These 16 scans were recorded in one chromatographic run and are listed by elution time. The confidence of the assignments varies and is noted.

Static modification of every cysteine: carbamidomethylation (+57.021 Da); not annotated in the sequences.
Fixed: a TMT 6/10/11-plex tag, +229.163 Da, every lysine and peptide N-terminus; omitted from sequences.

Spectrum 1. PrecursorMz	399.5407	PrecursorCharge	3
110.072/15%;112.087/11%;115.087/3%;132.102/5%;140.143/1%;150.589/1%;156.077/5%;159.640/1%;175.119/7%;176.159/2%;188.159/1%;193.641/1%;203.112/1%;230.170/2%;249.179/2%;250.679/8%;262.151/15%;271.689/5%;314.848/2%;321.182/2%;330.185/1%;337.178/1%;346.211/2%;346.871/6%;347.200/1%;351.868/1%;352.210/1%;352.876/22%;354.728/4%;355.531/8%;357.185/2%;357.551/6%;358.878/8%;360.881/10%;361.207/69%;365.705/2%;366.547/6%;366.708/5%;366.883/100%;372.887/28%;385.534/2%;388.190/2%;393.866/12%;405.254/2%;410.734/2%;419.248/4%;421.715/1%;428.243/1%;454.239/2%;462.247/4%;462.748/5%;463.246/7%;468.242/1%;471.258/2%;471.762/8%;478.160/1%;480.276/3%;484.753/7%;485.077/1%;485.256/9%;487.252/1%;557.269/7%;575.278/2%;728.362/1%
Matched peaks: none
First choice: no peptide assigned
Precursor neutral mass: 1195.600 Da

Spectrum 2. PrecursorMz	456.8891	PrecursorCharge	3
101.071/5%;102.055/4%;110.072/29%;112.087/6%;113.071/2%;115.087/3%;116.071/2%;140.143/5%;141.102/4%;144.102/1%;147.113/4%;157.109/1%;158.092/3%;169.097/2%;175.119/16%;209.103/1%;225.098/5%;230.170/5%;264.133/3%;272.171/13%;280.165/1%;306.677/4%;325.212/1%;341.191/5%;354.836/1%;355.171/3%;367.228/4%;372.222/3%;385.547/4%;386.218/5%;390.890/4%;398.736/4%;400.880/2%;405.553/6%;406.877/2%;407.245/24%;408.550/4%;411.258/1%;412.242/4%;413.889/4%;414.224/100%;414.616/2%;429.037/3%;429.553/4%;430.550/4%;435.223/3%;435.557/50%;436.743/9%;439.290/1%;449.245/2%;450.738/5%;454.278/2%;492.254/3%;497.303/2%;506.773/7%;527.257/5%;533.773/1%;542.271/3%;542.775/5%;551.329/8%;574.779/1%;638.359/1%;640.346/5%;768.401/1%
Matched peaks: none
First choice: not identified
Precursor neutral mass: 1367.645 Da

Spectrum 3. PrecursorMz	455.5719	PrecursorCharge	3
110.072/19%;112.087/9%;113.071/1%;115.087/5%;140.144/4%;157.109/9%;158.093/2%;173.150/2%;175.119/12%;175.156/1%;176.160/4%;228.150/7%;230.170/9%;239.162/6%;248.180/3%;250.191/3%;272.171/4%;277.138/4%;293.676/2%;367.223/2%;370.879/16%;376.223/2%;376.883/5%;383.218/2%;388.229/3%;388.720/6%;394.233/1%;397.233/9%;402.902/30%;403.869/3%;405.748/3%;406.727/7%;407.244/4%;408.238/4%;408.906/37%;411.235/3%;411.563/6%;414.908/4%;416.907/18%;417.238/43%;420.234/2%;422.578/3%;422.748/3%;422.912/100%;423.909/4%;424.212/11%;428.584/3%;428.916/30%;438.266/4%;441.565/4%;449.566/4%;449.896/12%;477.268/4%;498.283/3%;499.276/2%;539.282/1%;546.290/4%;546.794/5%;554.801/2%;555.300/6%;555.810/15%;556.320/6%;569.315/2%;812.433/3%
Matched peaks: none
First choice: unidentified
Precursor neutral mass: 1363.694 Da

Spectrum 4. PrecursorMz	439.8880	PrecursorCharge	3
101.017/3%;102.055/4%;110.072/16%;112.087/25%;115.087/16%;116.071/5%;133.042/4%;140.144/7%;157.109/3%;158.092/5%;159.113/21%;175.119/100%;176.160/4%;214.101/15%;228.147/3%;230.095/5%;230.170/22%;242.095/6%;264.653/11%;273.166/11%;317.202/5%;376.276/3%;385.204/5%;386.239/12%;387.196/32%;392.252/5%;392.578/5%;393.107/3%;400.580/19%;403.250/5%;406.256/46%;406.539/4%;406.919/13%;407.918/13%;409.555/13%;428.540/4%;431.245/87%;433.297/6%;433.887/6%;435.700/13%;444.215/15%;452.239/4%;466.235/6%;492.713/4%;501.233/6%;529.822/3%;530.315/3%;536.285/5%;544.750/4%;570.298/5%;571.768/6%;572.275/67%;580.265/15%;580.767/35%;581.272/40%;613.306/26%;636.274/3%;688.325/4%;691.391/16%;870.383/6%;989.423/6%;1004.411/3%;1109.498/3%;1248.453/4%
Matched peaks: 175.119 [y1]; 387.196 [y3]; 444.215 [y7^2]; 501.233 [y8^2]; 317.202 [b1]; 431.245 [b2]; 688.325 [b4]; 466.235 [b6^2]; 572.275 [b8^2]; 157.109 [y1-H2O]; 158.092 [y1-NH3]; 613.306 [y5-NH3]; 870.383 [y7-NH3]; 435.700 [y7-NH3^2]; 403.250 [a2]; 433.887 [precursor-H2O^3]; 112.087 [R-NH3 immonium]; 133.042 [C(cam) immonium]; 230.170 [intact tag]
First choice: SNPCSRPDR [60%]
Precursor neutral mass: 1316.642 Da

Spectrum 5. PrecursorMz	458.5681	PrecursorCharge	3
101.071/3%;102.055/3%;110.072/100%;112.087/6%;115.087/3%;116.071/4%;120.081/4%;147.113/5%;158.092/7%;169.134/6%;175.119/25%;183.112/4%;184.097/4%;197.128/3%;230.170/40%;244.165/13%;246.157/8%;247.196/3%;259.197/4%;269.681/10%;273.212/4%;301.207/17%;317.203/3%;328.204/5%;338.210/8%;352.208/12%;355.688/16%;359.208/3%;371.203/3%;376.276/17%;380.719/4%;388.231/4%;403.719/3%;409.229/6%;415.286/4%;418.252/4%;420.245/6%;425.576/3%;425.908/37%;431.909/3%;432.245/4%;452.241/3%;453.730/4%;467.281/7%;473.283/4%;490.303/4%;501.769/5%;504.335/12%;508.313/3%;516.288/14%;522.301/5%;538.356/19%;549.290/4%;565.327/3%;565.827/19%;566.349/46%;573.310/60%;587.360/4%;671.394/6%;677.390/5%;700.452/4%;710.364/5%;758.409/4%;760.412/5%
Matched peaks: 175.119 [y1]; 388.231 [y4]; 516.288 [y6]; 573.310 [y7]; 710.364 [y8]; 355.688 [y8^2]; 301.207 [b1]; 158.092 [y1-NH3]; 371.203 [y4-NH3]; 467.281 [b3-H3PO4]; 566.349 [b4-H3PO4]; 352.208 [b5-H3PO4^2]; 380.719 [b6-H3PO4^2]; 409.229 [b7-H3PO4^2]; 501.769 [b10-H3PO4^2]; 273.212 [a1]; 425.908 [precursor-H3PO4^3]; 110.072 [H immonium]; 112.087 [R-NH3 immonium]; 230.170 [intact tag]
First choice: APS[+79.9663]VHGGAGGVR [99%]
Intensity explained: 63% | Bond coverage: 6 of 11 | From protein: Keratin, type I cytoskeletal 23 (Krt23, Q99PS0) | Location: 31-42 | Precursor neutral mass: 1372.682 Da

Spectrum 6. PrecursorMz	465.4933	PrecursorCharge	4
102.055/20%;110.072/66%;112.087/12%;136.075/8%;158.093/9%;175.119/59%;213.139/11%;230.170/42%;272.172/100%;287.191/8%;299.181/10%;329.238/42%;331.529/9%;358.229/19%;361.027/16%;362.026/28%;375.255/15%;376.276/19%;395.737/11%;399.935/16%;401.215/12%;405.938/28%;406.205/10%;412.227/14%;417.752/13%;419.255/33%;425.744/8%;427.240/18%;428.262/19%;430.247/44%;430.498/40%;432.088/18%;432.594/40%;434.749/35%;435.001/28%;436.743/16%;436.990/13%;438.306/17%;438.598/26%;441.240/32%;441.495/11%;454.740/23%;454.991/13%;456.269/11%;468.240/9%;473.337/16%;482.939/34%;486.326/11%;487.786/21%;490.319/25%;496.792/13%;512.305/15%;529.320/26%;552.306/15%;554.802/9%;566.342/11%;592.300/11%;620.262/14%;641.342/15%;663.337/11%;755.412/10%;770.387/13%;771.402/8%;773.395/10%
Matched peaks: none
First choice: not identified
Precursor neutral mass: 1857.944 Da

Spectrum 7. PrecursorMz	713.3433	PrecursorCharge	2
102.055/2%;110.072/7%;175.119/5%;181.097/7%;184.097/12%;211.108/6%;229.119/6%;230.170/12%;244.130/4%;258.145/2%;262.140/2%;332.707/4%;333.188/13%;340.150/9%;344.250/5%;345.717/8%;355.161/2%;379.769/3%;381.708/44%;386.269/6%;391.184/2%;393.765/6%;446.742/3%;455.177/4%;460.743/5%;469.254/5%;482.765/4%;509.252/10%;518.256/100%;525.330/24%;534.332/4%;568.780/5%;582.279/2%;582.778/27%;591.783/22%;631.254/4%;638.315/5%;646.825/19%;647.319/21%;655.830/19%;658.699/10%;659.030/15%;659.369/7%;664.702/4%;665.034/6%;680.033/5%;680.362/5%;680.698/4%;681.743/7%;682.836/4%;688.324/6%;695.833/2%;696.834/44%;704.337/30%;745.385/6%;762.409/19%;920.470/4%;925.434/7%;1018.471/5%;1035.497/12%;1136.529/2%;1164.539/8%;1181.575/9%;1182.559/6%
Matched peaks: none
First choice: no reliable match
Precursor neutral mass: 1424.672 Da

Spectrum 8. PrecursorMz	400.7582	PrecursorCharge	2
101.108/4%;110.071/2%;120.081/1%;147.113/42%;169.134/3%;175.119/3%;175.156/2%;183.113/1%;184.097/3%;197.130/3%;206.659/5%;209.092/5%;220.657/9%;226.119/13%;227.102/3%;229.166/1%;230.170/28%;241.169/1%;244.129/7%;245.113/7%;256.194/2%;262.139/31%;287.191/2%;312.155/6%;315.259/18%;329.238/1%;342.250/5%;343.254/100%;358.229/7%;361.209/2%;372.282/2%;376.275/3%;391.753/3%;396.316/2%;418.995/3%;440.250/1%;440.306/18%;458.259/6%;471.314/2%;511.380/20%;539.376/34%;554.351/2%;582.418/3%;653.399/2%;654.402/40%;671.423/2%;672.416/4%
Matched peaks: none
First choice: no reliable match
Precursor neutral mass: 799.502 Da

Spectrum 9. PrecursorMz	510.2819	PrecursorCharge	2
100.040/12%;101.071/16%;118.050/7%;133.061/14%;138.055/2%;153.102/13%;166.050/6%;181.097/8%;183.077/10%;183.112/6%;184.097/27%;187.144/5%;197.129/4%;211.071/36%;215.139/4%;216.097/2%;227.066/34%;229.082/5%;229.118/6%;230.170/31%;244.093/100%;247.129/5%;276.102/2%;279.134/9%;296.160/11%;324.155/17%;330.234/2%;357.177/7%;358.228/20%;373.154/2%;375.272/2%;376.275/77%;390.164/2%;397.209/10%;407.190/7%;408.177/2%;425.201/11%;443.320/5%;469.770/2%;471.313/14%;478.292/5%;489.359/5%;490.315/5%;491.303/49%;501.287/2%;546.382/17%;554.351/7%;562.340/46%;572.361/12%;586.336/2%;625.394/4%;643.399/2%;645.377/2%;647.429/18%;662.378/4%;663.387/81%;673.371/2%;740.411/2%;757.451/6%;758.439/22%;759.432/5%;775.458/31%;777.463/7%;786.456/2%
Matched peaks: none
First choice: unidentified
Precursor neutral mass: 1018.549 Da

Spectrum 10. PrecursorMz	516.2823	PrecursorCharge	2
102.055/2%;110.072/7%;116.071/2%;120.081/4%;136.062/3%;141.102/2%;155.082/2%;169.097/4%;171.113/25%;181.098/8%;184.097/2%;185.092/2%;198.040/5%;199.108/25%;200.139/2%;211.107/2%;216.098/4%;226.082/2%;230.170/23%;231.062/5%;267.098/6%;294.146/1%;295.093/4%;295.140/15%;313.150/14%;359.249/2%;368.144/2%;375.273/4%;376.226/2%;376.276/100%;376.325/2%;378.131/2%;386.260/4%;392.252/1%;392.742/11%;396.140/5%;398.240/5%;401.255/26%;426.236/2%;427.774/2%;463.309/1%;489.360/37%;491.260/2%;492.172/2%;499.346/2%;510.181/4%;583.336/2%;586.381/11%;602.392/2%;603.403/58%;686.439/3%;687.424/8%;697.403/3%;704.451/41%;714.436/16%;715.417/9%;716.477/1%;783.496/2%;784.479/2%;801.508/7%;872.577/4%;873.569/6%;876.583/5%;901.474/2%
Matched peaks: none
First choice: no peptide assigned
Precursor neutral mass: 1030.550 Da

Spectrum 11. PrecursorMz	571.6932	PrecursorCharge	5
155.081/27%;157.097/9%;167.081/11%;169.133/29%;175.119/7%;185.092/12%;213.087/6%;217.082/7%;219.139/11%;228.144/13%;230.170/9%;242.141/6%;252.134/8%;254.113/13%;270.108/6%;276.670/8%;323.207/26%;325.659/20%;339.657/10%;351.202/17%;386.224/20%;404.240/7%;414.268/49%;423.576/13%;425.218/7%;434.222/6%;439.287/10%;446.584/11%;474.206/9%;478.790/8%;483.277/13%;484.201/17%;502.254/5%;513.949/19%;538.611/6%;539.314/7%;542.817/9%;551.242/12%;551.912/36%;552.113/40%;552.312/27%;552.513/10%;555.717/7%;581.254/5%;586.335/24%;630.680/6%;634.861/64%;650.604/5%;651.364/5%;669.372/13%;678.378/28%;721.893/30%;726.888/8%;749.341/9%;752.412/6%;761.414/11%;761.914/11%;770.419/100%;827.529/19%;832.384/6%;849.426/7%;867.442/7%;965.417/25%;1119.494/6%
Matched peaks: 175.119 [y1]; 827.529 [y5]; 414.268 [y5^2]; 478.790 [y6^2]; 542.817 [y7^2]; 586.335 [y8^2]; 634.861 [y9^2]; 423.576 [y9^3]; 678.378 [y10^2]; 721.893 [y11^2]; 770.419 [y12^2]; 513.949 [y12^3]; 630.680 [y16^3]; 484.201 [b2]; 581.254 [b3]; 749.341 [b5]; 965.417 [b7]; 1119.494 [b9]; 669.372 [y10-H2O^2]; 761.414 [y12-H2O^2]; 761.914 [y12-NH3^2]; 386.224 [b2-H3PO4]; 483.277 [b3-H3PO4]; 651.364 [b5-H3PO4]; 752.412 [b6-H3PO4]; 832.384 [b6-H2O]; 867.442 [b7-H3PO4]; 155.081 [int PG]; 157.097 [int PS-CO]; 167.081 [int PS-H2O]; 185.092 [int PS]; 213.087 [int DP]; 217.082 [int TD]; 252.134 [int PGP]; 270.108 [int DPG]; 351.202 [int PGPV]; 230.170 [intact tag]
First choice: SS[+79.9663]PPATDPGPVPSSPSQEPPTKR [70%] / S[+79.9663]SPPATDPGPVPSSPSQEPPTKR [25%]
From protein: UBX domain-containing protein 1 (Ubxn1, Q922Y1) | Location: 187-209 | Precursor neutral mass: 2853.430 Da

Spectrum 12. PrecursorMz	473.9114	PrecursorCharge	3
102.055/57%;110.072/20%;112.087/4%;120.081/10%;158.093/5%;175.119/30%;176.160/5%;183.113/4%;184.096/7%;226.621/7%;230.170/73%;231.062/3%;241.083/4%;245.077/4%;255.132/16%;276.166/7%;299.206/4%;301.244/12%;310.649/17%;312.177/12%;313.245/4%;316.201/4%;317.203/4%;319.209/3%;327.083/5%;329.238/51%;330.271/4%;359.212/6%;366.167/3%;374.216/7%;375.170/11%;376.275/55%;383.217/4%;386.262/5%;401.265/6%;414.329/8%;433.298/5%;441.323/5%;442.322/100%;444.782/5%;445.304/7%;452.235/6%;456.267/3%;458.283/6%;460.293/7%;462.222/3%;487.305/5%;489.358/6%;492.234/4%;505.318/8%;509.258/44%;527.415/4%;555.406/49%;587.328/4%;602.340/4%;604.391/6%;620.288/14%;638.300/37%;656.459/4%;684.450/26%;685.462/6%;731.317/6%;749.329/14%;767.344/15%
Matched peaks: 175.119 [y1]; 312.177 [y2]; 383.217 [y3]; 329.238 [b1]; 442.322 [b2]; 555.406 [b3]; 684.450 [b4]; 158.093 [y1-NH3]; 452.235 [y4-H3PO4]; 226.621 [y4-H3PO4^2]; 509.258 [y5-H3PO4]; 255.132 [y5-H3PO4^2]; 638.300 [y6-H3PO4]; 767.344 [y7-H3PO4]; 301.244 [a1]; 414.329 [a2]; 527.415 [a3]; 656.459 [a4]; 102.055 [E immonium]; 110.072 [H immonium]; 112.087 [R-NH3 immonium]; 230.170 [intact tag]
First choice: VLLEEGS[+79.9663]AHR [99%]
Intensity explained: 66% | Bond coverage: 7 of 9 | Precursor neutral mass: 1418.712 Da

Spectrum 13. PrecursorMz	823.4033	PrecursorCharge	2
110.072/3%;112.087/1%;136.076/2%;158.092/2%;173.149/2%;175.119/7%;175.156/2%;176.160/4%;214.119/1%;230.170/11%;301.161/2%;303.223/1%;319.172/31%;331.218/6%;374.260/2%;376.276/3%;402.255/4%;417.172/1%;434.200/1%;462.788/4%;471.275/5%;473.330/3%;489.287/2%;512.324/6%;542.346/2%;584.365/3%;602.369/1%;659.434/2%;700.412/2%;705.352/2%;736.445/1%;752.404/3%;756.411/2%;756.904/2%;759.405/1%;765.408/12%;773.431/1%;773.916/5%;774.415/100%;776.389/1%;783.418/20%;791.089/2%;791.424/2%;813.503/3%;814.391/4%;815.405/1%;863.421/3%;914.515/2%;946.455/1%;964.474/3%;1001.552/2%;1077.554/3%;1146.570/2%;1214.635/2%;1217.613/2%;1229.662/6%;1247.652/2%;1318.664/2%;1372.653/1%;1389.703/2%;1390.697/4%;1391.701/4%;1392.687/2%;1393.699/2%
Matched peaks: 175.119 [y1]; 319.172 [y3]; 434.200 [y4]; 705.352 [y7]; 776.389 [y8]; 863.421 [y9]; 964.474 [y10]; 1077.554 [y11]; 331.218 [b1]; 402.255 [b2]; 158.092 [y1-NH3]; 301.161 [y3-H2O]; 417.172 [y4-NH3]; 946.455 [y10-H2O]; 1146.570 [y12-H3PO4]; 1217.613 [y13-H3PO4]; 471.275 [b3-H3PO4]; 584.365 [b4-H3PO4]; 914.515 [b8-H3PO4]; 1001.552 [b9-H3PO4]; 1229.662 [b11-H3PO4]; 303.223 [a1]; 374.260 [a2]; 774.415 [precursor-H3PO4^2]; 814.391 [precursor-H2O^2]; 112.087 [R-NH3 immonium]; 230.170 [intact tag]
First choice: TAS[+79.9663]LTSAASIDGSR [70%] / TASLT[+79.9663]SAASIDGSR [25%]
From protein: Protein NDRG2 (Ndrg2, Q9QYG0) | Location: 330-343 | Precursor neutral mass: 1644.792 Da

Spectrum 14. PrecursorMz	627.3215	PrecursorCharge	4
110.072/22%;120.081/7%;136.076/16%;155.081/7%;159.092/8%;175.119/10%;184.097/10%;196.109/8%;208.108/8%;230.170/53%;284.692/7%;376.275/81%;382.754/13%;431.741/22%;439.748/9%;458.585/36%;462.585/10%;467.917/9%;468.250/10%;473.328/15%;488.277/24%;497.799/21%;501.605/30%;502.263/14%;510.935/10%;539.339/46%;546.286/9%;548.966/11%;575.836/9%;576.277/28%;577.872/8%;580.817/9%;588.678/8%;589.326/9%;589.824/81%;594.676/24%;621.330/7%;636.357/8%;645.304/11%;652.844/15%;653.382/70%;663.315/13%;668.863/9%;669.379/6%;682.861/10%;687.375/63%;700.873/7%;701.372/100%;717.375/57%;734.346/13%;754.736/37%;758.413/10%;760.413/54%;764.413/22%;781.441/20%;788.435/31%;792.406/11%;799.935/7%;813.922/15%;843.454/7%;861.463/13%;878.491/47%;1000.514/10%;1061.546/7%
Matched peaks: none
First choice: unassigned
Precursor neutral mass: 2505.257 Da

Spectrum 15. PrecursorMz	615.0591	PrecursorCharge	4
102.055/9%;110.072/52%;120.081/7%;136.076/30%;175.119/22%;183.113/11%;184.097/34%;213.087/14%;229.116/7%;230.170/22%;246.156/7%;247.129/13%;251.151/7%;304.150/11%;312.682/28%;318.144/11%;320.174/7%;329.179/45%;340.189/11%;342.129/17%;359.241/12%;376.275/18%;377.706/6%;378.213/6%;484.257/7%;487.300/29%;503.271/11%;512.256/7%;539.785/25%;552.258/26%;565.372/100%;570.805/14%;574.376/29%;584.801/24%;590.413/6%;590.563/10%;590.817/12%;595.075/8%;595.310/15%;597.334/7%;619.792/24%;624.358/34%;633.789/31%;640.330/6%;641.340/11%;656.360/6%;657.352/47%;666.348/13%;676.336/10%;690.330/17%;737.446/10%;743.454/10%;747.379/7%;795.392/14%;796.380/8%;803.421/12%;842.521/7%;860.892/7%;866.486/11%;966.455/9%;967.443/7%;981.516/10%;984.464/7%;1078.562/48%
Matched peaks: 175.119 [y1]; 246.156 [y2]; 359.241 [y3]; 487.300 [y4]; 624.358 [y5]; 312.682 [y5^2]; 737.446 [y6]; 866.486 [y7]; 981.516 [y8]; 1078.562 [y9]; 539.785 [y9^2]; 803.421 [y14^2]; 251.151 [b2^2]; 552.258 [b8^2]; 633.789 [b9^2]; 690.330 [b10^2]; 796.380 [b12^2]; 860.892 [b13^2]; 657.352 [b4-H3PO4]; 329.179 [b4-H3PO4^2]; 377.706 [b5-H3PO4^2]; 503.271 [b8-H3PO4^2]; 584.801 [b9-H3PO4^2]; 641.340 [b10-H3PO4^2]; 747.379 [b12-H3PO4^2]; 590.563 [precursor-H3PO4^4]; 213.087 [int PD]; 318.144 [int PGY]; 342.129 [int PDE]; 102.055 [E immonium]; 110.072 [H immonium]; 136.076 [Y immonium]; 230.170 [intact tag]; 590.817 [precursor-H3PO4^4 13C]
First choice: DRSS[+79.9663]PPPGYIPDELHQIAR [85%] / DRS[+79.9663]SPPPGYIPDELHQIAR [15%]
Intensity explained: 61% | Bond coverage: 13 of 18 | From protein: mitogen-activated protein kinase kinase kinase (Map3k2, G5E8L8) | Location: 161-179 | Precursor neutral mass: 2456.207 Da

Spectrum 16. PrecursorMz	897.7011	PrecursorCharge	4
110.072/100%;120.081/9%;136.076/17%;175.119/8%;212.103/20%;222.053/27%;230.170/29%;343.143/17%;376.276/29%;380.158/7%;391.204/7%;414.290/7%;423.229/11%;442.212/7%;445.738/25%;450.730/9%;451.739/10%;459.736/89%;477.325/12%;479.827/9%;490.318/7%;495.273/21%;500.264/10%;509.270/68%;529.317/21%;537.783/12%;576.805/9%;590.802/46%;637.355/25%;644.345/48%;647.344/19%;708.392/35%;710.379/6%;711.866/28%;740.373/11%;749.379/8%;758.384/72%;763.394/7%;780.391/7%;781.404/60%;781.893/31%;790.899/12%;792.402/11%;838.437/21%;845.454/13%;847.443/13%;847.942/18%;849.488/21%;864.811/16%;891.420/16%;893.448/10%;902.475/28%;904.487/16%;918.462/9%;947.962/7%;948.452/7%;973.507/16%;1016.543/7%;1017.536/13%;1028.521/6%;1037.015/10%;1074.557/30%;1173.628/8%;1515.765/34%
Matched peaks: none
First choice: no reliable match
Precursor neutral mass: 3586.775 Da

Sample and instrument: Sample from Mus musculus. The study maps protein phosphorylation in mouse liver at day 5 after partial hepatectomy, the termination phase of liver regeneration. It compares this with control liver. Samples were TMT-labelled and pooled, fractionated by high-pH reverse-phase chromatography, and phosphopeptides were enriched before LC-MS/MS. Sample details: material: liver; extract: phosphopeptides (IMAC enrichment). The peptides come from proteins digested with trypsin. Precursors were fragmented using HCD; instrument: Q Exactive Plus.